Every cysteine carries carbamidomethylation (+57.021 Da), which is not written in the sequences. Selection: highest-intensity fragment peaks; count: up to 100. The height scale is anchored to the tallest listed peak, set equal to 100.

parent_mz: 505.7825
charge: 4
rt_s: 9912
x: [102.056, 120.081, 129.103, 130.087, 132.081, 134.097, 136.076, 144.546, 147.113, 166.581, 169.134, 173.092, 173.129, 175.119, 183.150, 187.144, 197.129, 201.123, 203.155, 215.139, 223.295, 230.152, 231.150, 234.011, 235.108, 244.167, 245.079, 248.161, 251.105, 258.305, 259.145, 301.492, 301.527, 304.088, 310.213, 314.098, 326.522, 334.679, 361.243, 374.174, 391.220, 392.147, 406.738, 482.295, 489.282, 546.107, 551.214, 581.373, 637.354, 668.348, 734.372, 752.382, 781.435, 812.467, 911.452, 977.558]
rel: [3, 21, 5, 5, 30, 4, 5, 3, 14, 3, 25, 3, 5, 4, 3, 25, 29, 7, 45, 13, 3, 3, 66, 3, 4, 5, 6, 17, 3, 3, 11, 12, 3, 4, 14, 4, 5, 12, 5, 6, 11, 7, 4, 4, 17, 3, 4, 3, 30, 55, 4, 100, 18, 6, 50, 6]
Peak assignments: {"102.056": "Imm-E", "173.092": "AT internal", "173.129": "TV-CO internal", "175.119": "y1", "187.144": "a2", "197.129": "b2-H2O", "201.123": "TV internal", "215.139": "b2", "245.079": "DE internal", "310.213": "b3-H2O", "326.522": "y9³⁺", "334.679": "y6²⁺", "391.220": "y7²⁺", "482.295": "b5-H2O", "489.282": "y9²⁺", "581.373": "b6-H2O", "668.348": "y6", "781.435": "y7", "977.558": "y9"}
Call: TLLATVDESLPVLPASTHR 0.90
PTMs: none; Matched intensity: 32%; Backbone bonds with an ion: 5 of 18; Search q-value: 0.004; Order taken from the database: T1-L2, L3-L10, P11-V12, P14-H18

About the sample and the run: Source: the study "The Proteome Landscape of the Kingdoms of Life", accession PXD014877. Proteins were subjected to digestion with trypsin. Spectra were acquired by HCD fragmentation; the instrument was Q Exactive.